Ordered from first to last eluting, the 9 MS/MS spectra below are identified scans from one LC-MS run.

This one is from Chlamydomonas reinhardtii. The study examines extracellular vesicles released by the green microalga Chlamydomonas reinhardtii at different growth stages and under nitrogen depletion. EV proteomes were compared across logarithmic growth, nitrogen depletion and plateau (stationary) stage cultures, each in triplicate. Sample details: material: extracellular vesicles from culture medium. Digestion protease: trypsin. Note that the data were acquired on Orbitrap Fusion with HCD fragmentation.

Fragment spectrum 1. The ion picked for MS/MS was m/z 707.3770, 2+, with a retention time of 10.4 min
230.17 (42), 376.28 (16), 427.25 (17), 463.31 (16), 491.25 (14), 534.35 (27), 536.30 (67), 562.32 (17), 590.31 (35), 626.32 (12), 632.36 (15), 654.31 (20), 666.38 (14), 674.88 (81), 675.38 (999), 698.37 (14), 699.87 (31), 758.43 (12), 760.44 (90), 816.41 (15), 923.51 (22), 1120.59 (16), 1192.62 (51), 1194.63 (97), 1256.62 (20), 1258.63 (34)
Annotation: y1 +K[TMT6plex] 376.28, y2 +S 463.31, y3 +A 534.35, y5 +PE 760.44, y6 +Y 923.51, b3 +[TMT6plex]-GGM[Oxidation] 491.25, b4 +Y 654.31, b3-CH4SO 427.25, b4-CH4SO 590.31, b6-CH4SO 816.41, a4 626.32, p-CH4SO 2+ 675.38, p-H2O 2+ 698.37, whole tag 230.17
Best candidate: [TMT6plex]-GGM[Oxidation]YPEASK[TMT6plex] 90%

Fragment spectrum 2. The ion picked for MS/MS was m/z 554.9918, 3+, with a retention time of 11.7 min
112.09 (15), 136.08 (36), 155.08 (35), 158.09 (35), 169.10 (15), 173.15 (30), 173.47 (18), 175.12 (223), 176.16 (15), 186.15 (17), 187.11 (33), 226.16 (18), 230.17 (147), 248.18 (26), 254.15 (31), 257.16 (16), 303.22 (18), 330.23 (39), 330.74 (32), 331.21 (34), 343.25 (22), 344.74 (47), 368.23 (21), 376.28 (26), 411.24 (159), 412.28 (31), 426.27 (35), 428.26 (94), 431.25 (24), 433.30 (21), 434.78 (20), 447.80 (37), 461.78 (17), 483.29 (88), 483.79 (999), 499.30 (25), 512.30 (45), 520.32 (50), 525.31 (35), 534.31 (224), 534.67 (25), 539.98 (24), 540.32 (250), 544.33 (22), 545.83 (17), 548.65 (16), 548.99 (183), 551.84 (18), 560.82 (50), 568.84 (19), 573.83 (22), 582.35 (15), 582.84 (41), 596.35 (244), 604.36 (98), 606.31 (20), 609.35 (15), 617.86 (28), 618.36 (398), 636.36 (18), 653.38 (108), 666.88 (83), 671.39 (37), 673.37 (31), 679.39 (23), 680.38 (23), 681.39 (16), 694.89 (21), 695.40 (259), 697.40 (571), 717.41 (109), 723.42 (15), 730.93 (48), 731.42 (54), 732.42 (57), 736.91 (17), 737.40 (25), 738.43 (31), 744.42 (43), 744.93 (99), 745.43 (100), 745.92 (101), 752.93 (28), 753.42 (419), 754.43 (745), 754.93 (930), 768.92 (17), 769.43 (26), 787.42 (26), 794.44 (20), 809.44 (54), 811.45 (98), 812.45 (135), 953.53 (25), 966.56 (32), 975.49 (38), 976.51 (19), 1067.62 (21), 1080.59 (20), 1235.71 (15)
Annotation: y1 +R 175.12, y4 +PGV 428.26, y5 +A 499.30, y6 +P 596.35, y7 +T 697.40, y9 +YD 975.49, b1 +[TMT6plex]-T 331.21, b2 2+ +K[TMT6plex] 344.74, b3 2+ +Y 426.27, b4 +D 966.56, b4 2+ 483.79, b5 +T 1067.62, b5 2+ 534.31, b6 2+ +P 582.84, b7 +A 1235.71, b7 2+ 618.36, b8 2+ +P 666.88, b9 2+ +G 695.40, b10 2+ +V 744.93, y1-NH3 158.09, y2-NH3 257.16, y4-NH3 411.24, y7-H2O 679.39, y7-NH3 680.38, b5-H2O 2+ 525.31, b6-H2O 2+ 573.83, b7-H2O 2+ 609.35, a1 303.22, p-H2O 3+ 548.99, int(PG) 155.08, int(PA) 169.10, int(PGV) 254.15, int(K[TMT6plex]YDT) 737.40, immonium R-NH3 112.09, immonium Y 136.08, whole tag 230.17, b10 2+ isotope 745.43
Best candidate: [TMT6plex]-TK[TMT6plex]YDTPAPGVR 99%

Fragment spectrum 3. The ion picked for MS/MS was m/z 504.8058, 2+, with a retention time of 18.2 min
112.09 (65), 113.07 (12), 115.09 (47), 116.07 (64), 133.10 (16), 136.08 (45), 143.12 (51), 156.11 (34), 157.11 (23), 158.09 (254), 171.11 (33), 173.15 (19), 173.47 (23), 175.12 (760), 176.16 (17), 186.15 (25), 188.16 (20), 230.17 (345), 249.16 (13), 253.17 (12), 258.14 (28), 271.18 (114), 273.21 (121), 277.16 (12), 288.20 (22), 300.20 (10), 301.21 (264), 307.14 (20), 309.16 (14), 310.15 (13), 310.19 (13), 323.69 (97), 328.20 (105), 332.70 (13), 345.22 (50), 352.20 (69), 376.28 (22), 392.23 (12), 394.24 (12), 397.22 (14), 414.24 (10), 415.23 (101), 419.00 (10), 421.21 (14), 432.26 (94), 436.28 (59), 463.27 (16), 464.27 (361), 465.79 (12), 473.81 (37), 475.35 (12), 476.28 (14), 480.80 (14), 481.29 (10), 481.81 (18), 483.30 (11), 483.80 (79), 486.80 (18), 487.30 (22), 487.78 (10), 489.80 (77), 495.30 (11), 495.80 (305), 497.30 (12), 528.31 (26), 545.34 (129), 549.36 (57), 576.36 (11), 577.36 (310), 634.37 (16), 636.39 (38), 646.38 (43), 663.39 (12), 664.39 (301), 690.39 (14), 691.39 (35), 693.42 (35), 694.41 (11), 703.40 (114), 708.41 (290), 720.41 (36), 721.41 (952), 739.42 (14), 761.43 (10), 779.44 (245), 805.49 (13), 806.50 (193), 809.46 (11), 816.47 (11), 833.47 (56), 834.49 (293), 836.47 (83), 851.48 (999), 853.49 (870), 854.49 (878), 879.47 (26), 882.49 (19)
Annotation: y1 +R 175.12, y2 +L 288.20, y3 +G 345.22, y4 +S 432.26, y5 +L 545.34, y6 +Y 708.41, b1 +[TMT6plex]-A 301.21, b2 +Y 464.27, b3 +L 577.36, b4 +S 664.39, b5 +G 721.41, b6 +L 834.49, y1-H2O 157.11, y1-NH3 158.09, y2-NH3 271.18, y3-NH3 328.20, y4-H2O 414.24, y4-NH3 415.23, y5-NH3 528.31, y6-H2O 690.39, b4-H2O 646.38, b5-H2O 703.40, a1 273.21, a2 436.28, a3 549.36, a4 636.39, a6 806.50, p-H2O 2+ 495.80, int(GL-CO) 143.12, int(GL) 171.11, int(YL-CO) 249.16, int(LSG) 258.14, int(YL) 277.16, int(YLSG) 421.21, immonium R-NH3 112.09, immonium Y 136.08, whole tag 230.17
Best candidate: [TMT6plex]-AYLSGLR 99%

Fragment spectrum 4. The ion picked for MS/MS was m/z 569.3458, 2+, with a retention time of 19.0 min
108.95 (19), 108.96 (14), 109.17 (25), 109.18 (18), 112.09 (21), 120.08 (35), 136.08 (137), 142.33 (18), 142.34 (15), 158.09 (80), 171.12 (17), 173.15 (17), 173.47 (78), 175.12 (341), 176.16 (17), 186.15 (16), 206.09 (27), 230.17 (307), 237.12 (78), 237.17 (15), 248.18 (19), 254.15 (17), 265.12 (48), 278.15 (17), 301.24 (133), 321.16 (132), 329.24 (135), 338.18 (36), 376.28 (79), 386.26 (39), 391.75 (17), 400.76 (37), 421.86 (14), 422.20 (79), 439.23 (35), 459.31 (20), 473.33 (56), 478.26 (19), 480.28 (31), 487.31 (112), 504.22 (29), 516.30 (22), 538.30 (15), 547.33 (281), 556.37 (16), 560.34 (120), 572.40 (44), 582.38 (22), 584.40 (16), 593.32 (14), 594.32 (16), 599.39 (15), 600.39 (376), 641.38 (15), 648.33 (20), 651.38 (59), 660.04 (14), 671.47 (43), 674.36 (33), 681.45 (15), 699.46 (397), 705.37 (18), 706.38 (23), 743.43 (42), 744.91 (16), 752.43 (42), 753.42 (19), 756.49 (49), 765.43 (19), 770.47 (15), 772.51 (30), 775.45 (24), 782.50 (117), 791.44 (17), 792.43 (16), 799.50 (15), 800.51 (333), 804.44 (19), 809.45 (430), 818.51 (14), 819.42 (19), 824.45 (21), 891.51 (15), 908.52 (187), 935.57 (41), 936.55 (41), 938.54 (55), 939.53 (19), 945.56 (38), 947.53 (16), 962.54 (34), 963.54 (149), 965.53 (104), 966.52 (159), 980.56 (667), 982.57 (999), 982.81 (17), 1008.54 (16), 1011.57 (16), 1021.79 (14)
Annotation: y1 +R 175.12, y2 +Y 338.18, y3 +T 439.23, y4 +V 538.30, y5 +L 651.38, y6 +T 752.43, y7 +G 809.45, b1 +[TMT6plex]-V 329.24, b2 +G 386.26, b3 +T 487.31, b4 +L 600.39, b5 +V 699.46, b6 +T 800.51, y1-NH3 158.09, y2-NH3 321.16, y3-NH3 422.20, y7-H2O 791.44, y7-NH3 792.43, b4-H2O 582.38, b5-H2O 681.45, b6-H2O 782.50, b7-H2O 945.56, a1 301.24, a3 459.31, a4 572.40, a5 671.47, a6 772.51, p-H2O 2+ 560.34, int(TY-CO) 237.12, int(TY) 265.12, immonium R-NH3 112.09, immonium Y 136.08, whole tag 230.17
Best candidate: [TMT6plex]-VGTLVTYR 99%

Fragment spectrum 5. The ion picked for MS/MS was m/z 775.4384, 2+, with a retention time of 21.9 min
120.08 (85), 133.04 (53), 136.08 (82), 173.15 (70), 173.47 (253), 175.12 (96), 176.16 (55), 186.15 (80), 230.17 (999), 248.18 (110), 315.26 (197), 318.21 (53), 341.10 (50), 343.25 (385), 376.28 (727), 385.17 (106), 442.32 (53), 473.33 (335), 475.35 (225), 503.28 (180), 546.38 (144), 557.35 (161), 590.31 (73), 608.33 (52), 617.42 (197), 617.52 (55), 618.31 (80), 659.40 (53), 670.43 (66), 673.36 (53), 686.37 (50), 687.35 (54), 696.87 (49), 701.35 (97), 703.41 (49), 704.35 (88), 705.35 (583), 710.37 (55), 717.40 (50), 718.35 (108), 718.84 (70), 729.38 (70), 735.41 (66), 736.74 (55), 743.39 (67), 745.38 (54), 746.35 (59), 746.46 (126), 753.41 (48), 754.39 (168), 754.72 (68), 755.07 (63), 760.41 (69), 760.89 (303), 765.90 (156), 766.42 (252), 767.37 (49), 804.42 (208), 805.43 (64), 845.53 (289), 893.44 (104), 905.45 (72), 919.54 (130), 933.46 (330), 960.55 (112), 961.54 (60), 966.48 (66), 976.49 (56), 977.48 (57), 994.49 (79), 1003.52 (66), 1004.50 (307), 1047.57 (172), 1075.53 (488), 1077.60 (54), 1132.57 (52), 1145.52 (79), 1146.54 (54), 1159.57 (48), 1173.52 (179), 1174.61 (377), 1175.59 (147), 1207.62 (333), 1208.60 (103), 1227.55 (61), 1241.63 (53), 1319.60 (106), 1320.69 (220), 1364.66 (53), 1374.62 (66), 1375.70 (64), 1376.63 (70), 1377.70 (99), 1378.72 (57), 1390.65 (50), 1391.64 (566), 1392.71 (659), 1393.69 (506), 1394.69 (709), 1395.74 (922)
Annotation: y1 +K[TMT6plex] 376.28, y2 +V 475.35, y3 +A 546.38, y4 +A 617.42, y5 +E 746.46, y6 +V 845.53, y7 +D 960.55, y8 +S 1047.57, y9 +C[Carbamidomethyl] 1207.62, b1 +[TMT6plex]-L 343.25, b2 +C[Carbamidomethyl] 503.28, b3 +S 590.31, b4 +D 705.35, b5 +V 804.42, b6 +E 933.46, b7 +A 1004.50, b8 +A 1075.53, b9 +V 1174.61, a1 315.26, p-H2O 2+ 766.42, immonium C(cam) 133.04, whole tag 230.17
Best candidate: [TMT6plex]-LC[Carbamidomethyl]SDVEAAVK[TMT6plex] 99%

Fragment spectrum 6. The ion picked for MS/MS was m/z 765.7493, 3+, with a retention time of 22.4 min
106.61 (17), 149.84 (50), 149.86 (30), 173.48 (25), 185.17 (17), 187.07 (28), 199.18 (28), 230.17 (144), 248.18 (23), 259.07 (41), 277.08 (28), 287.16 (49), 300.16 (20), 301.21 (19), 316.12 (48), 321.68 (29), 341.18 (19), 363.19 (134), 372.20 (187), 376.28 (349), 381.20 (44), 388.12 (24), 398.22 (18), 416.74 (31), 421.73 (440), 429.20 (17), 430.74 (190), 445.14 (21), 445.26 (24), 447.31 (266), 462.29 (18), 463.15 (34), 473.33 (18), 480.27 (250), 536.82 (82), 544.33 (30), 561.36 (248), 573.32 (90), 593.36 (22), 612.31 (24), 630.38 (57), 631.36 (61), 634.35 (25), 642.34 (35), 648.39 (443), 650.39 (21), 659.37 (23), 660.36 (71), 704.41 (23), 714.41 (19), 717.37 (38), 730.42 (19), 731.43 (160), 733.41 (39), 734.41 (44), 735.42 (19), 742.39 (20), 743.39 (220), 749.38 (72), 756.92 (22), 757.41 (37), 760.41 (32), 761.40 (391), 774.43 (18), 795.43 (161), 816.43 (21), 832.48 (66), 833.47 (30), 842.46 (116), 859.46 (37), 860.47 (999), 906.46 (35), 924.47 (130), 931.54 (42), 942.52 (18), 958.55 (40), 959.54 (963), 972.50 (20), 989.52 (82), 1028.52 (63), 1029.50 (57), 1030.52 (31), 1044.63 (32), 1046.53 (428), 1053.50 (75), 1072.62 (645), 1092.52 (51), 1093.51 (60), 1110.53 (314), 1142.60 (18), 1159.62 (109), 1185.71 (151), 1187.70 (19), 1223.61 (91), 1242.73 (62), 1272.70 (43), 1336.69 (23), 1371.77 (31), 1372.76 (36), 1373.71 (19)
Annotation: y1 +K[TMT6plex] 376.28, y2 +A 447.31, y3 +N 561.36, y4 +S 648.39, y5 +M[Oxidation] 795.43, y5 2+ 398.22, y6 +E 924.47, y7 +E 1053.50, y8 +G 1110.53, y9 +I 1223.61, y9 2+ 612.31, y10 +L 1336.69, b2 +[TMT6plex]-NT 445.26, b3 +Q 573.32, b4 +S 660.36, b5 +T 761.40, b6 +V 860.47, b7 +V 959.54, b8 +L 1072.62, b9 +I 1185.71, b10 +G 1242.73, b11 +E 1371.77, y3-NH3 544.33, y4-H2O 630.38, y4-NH3 631.36, y5-CH4SO 731.43, y6-H2O 906.46, y7-CH4SO 989.52, y8-CH4SO 1046.53, y8-H2O 1092.52, y8-NH3 1093.51, y9-CH4SO 1159.62, y10-CH4SO 1272.70, b4-H2O 642.34, b5-H2O 743.39, b6-H2O 842.46, a5 733.41, a6 832.48, a7 931.54, a8 1044.63, int(GE) 187.07, int(EM[Oxidation]) 277.08, int(IGE) 300.16, int(GEE) 316.12, int(IGEE) 429.20, int(GEEM[Oxidation]) 463.15, whole tag 230.17
Best candidate: [TMT6plex]-NTQSTVVLIGEEM[Oxidation]SNAK[TMT6plex] 99%

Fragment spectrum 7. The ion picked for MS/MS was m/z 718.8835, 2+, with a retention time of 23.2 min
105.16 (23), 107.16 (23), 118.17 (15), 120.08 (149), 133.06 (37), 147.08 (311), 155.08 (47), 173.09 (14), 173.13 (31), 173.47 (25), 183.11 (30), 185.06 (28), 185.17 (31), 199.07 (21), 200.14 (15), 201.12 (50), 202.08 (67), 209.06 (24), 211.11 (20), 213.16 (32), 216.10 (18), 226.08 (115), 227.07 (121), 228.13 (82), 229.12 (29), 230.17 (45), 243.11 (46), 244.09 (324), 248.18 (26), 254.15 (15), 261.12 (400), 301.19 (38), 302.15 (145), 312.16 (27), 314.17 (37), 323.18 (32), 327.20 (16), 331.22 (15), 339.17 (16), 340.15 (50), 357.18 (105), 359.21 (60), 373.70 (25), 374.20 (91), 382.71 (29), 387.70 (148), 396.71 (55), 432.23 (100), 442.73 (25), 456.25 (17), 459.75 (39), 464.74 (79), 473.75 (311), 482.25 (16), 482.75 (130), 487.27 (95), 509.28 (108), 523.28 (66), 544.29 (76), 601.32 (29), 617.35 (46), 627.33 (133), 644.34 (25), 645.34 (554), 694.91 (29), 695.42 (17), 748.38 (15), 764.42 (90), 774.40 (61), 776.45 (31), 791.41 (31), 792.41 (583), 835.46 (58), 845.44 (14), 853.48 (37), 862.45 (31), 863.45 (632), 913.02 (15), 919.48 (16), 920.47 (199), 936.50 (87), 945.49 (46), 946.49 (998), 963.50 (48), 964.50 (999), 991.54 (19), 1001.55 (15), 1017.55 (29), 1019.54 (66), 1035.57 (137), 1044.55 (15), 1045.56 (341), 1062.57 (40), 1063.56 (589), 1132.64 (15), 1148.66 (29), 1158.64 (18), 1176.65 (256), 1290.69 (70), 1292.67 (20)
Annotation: y1 +Q 147.08, y2 +N 261.12, y3 +L 374.20, b1 +[TMT6plex]-E 359.21, b2 +Q 487.27, b3 +G 544.29, b4 +T 645.34, b5 +F 792.41, b6 +A 863.45, b7 +T 964.50, b8 +V 1063.56, b9 +L 1176.65, b10 +N 1290.69, y2-H2O 243.11, y2-NH3 244.09, y3-NH3 357.18, y4-NH3 456.25, b4-H2O 627.33, b5-H2O 774.40, b6-H2O 845.44, b7-H2O 946.49, b8-H2O 1045.56, b9-H2O 1158.64, a1 331.22, a4 617.35, a5 764.42, a6 835.46, a7 936.50, a8 1035.57, a9 1148.66, int(AT-H2O) 155.08, int(AT) 173.09, int(TV-CO) 173.13, int(TV-H2O) 183.11, int(VL-CO) 185.17, int(LN-CO) 200.14, int(TV) 201.12, int(VL) 213.16, int(LN) 228.13, int(VLN) 327.20, immonium F 120.08, whole tag 230.17
Best candidate: [TMT6plex]-EQGTFATVLNQ 99%

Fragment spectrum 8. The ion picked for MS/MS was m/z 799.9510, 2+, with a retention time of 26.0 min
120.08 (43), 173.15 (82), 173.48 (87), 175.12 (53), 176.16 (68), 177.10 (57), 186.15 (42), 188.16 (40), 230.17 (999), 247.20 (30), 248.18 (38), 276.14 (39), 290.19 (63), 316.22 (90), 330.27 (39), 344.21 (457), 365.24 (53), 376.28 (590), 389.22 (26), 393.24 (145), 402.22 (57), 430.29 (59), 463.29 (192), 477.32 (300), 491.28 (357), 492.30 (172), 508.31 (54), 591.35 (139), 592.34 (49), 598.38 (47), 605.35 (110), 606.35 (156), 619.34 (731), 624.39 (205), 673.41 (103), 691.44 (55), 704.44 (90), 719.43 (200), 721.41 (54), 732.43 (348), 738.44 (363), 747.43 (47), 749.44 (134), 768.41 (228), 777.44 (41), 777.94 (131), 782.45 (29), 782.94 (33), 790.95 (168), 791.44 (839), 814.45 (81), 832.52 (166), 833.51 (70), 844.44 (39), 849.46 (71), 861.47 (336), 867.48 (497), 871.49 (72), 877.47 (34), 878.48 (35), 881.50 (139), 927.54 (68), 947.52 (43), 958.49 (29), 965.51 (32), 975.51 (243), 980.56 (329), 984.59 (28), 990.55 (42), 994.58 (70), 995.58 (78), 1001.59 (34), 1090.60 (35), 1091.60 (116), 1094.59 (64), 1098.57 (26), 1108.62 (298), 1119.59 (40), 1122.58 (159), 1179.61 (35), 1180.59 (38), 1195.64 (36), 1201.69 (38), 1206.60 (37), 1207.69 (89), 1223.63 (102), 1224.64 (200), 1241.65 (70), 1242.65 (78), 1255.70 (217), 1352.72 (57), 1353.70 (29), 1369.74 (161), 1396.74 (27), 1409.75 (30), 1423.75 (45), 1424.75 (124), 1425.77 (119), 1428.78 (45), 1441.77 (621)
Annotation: y1 +K[TMT6plex] 376.28, y2 +T 477.32, y3 +F 624.39, y4 +N 738.44, y5 +E 867.48, y6 +I 980.56, y7 +Q 1108.62, y8 +F 1255.70, b1 +[TMT6plex]-N 344.21, b2 +F 491.28, b3 +Q 619.34, b4 +I 732.43, b5 +E 861.47, b6 +N 975.51, b7 +F 1122.58, b8 +T 1223.63, y4-NH3 721.41, y5-H2O 849.46, y7-NH3 1091.60, b5-NH3 844.44, b6-NH3 958.49, b8-NH3 1206.60, a1 316.22, a2 463.29, a3 591.35, a4 704.44, a6 947.52, a7 1094.59, a8 1195.64, p-H2O 2+ 790.95, p-NH3 2+ 791.44, int(FQ) 276.14, int(FQI) 389.22, immonium F 120.08, whole tag 230.17
Best candidate: [TMT6plex]-NFQIENFTK[TMT6plex] 99%

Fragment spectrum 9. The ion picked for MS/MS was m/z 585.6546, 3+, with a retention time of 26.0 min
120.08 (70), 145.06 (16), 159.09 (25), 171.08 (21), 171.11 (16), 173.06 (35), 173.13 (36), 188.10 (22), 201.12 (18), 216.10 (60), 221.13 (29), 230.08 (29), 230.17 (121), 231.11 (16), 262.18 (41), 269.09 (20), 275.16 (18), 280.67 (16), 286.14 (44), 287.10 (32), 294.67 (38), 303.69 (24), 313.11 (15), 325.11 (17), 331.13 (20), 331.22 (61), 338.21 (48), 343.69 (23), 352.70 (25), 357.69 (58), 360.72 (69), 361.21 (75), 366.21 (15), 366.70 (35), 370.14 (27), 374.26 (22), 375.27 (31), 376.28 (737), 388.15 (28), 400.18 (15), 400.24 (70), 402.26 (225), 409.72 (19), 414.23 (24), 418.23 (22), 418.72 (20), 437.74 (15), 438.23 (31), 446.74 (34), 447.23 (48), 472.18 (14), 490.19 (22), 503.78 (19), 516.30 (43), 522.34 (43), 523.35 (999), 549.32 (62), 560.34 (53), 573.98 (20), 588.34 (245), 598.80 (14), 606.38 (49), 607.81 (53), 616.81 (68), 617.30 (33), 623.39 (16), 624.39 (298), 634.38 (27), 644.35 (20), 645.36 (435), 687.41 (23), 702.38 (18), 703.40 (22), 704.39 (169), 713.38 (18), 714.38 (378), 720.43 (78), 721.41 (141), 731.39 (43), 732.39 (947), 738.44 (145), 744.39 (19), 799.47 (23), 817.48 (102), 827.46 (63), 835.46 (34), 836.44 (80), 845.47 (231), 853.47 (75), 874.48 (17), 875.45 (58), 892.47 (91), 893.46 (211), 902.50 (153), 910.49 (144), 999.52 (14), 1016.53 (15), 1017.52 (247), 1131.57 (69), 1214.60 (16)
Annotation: y1 +K[TMT6plex] 376.28, y2 +F 523.35, y2 2+ 262.18, y3 +T 624.39, y4 +N 738.44, y5 +D 853.47, y6 +G 910.49, b1 +[TMT6plex]-T 331.22, b2 +A 402.26, b3 +W 588.34, b4 +G 645.36, b5 +S 732.39, b6 +L 845.47, b7 +G 902.50, b8 +D 1017.52, b9 +N 1131.57, y3-H2O 606.38, y3-H2O 2+ 303.69, y4-H2O 720.43, y4-NH3 721.41, y4-H2O 2+ 360.72, y4-NH3 2+ 361.21, y5-H2O 835.46, y5-NH3 836.44, y5-H2O 2+ 418.23, y5-NH3 2+ 418.72, y6-H2O 892.47, y6-NH3 893.46, y6-H2O 2+ 446.74, y6-NH3 2+ 447.23, y7-NH3 2+ 503.78, b5-H2O 714.38, b6-H2O 827.46, b10-H2O 1214.60, a2 374.26, a3 560.34, a5 704.39, a6 817.48, int(GS) 145.06, int(LG) 171.11, int(GD) 173.06, int(SL-CO) 173.13, int(NT-CO) 188.10, int(SL) 201.12, int(NT) 216.10, int(DN) 230.08, int(LGD) 286.14, int(GDN) 287.10, int(DNT-H2O) 313.11, int(DNT) 331.13, int(GDNT) 388.15, int(LGDN) 400.18, immonium F 120.08, immonium W 159.09, whole tag 230.17
Best candidate: [TMT6plex]-TAWGSLGDNTFK[TMT6plex] 99%